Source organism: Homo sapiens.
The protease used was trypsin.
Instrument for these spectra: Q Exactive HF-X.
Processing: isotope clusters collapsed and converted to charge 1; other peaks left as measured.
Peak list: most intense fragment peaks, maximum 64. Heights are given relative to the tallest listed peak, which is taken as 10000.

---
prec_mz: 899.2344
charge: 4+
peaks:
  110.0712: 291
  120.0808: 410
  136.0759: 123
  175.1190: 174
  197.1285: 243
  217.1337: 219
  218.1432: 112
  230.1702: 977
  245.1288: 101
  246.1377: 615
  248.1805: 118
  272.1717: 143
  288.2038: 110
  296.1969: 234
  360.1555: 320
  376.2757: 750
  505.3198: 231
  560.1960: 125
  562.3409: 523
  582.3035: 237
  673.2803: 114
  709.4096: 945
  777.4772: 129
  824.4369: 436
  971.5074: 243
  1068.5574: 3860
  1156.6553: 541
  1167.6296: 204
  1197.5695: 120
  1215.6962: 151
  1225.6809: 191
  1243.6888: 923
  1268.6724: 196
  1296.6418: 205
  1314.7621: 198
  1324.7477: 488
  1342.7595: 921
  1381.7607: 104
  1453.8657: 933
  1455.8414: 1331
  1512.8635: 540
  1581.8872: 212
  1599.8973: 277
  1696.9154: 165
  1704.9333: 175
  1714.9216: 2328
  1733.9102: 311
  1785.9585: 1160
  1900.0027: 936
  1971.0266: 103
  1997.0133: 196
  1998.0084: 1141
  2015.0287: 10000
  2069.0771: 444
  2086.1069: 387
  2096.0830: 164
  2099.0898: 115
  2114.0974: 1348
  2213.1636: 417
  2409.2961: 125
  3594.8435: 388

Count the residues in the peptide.
It has 27 residues.

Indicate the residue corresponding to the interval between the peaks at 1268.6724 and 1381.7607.
The match is leucine or isoleucine (L/I): gap 113.0883, residue mass 113.0841.

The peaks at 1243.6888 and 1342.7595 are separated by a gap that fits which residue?
The distance between the peaks is 99.0707, which fits the residue mass of valine (V), 99.0684.

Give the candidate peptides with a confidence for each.
[+229.1629]-MK[+229.1629]ETAHSVLGSDANDVVITVPFDFGEK[+229.1629]
Estimated probability: 99%

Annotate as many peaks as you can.
376.2757 y1, 505.3198 y2, 562.3409 y3, 709.4096 y4, 824.4369 y5, 971.5074 y6, 1068.5574 y7, 1167.6296 y8, 1268.6724 y9, 1381.7607 y10, 1156.6553 b6, 1243.6888 b7, 1342.7595 b8, 1455.8414 b9, 1512.8635 b10, 1599.8973 b11, 1714.9216 b12, 1785.9585 b13, 1900.0027 b14, 2015.0287 b15, 2114.0974 b16, 2213.1636 b17, 1225.6809 b7-H2O, 1324.7477 b8-H2O, 1581.8872 b11-H2O, 1696.9154 b12-H2O, 1997.0133 b15-H2O, 1998.0084 b15-NH3, 2096.0830 b16-H2O, 2409.2961 b19-H2O, 1215.6962 a7, 1314.7621 a8, 2086.1069 a16, 197.1285 int VP, 217.1337 int PF-CO, 245.1288 int PF, 360.1555 int PFD, 110.0712 immonium H, 120.0808 immonium F, 230.1702 intact tag

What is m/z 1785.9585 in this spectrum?
Identity of m/z 1785.9585: b13 - the first 13 residues (MKETAHSVLGSDA), charge 1+.